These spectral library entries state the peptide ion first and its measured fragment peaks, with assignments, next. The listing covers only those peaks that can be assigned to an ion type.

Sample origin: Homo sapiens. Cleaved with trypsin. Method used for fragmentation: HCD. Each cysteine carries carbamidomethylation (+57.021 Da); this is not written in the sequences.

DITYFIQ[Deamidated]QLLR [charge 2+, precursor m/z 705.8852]
175.119 20 y1
201.123 67 a2
229.118 33 b2
237.123 30 internal TY-CO
265.119 7 internal TY
288.203 6 y2
312.154 30 b3-H2O
330.165 23 b3
475.220 10 b4-H2O
529.344 9 y4
658.385 30 y5
771.473 49 y6
918.539 100 y7
1081.599 44 y8
1182.643 27 y9
Match probability: 95%